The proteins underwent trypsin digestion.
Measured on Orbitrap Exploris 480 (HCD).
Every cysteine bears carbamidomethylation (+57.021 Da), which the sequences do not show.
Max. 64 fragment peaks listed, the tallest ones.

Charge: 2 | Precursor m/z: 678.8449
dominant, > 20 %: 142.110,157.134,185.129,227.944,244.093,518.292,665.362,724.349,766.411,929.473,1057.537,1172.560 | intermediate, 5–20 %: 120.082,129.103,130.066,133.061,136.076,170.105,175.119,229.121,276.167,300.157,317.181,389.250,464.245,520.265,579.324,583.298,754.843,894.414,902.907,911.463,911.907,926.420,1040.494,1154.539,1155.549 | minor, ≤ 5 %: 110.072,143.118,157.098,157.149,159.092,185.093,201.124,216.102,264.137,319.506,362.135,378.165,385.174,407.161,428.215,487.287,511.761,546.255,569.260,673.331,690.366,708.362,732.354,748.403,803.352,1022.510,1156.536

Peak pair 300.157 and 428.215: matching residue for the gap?
The two peaks differ by 128.058; this matches glutamine (Q), residue mass 128.059.

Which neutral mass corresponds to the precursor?
The m/z less the proton mass (1.00728), all multiplied by 2, is 1355.675 Da.

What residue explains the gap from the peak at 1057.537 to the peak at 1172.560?
With a residue mass of 115.027, aspartate (D) matches the gap of 115.023.

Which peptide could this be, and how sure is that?
ALDQYTFELTR (high)

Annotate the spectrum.
120.082 is immonium F; 136.076 is immonium Y; 157.134 is a2; 175.119 is y1; 185.129 is b2; 201.124 is internal LD-28; 229.121 is internal LD; 244.093 is internal DQ; 276.167 is y2; 300.157 is b3; 378.165 is internal TFE; 389.250 is y3; 428.215 is b4; 518.292 is y4; 520.265 is y8-18^2+; 665.362 is y5; 748.403 is y6-18; 766.411 is y6; 911.463 is y7-18; 929.473 is y7; 1057.537 is y8; 1154.539 is y9-18; 1155.549 is y9-18 isotope; 1172.560 is y9